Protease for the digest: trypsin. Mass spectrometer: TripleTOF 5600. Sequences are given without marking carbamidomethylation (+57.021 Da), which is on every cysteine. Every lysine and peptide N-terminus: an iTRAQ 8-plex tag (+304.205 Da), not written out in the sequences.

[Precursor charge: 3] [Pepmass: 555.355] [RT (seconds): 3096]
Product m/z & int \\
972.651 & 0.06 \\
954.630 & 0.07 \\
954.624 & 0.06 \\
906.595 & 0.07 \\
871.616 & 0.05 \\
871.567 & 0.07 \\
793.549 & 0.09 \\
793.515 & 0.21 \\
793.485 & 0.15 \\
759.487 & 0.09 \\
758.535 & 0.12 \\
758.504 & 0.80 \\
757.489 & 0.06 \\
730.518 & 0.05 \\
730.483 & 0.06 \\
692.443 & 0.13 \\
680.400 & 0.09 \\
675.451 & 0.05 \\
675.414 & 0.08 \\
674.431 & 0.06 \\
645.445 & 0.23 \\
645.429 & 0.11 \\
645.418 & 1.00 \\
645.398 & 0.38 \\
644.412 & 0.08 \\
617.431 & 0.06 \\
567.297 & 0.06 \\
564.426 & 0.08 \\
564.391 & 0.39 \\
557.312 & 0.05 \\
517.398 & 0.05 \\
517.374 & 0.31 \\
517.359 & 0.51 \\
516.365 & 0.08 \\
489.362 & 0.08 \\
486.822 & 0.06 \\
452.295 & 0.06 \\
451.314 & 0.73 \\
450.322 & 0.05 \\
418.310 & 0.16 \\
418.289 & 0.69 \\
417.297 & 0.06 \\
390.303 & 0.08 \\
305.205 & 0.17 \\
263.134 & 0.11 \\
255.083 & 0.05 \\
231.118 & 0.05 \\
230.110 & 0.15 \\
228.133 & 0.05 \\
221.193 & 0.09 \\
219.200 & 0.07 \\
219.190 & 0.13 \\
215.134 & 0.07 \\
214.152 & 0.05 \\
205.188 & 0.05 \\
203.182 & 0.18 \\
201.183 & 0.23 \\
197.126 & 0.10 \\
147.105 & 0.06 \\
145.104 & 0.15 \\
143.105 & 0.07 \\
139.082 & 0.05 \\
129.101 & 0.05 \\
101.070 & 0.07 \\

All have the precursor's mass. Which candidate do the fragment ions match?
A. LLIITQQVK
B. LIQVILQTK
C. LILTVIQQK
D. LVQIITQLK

(D)
Match counts for b and y ions: 2 for A, 5 for B, 2 for C and 9 for D.

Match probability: 0.99
Fragment matches:
y1+	451.31
y2+	564.39
y3+	692.44
y4+	793.52
y5+	906.60
b1+	418.29
b2+	517.36
b3+	645.42
b4+	758.50
b5+	871.57
b6+	972.65
b6-H2O+	954.63
a1+	390.30
a2+	489.36
a3+	617.43
internal VQ	228.13
internal TQ	230.11
imm. Q	101.07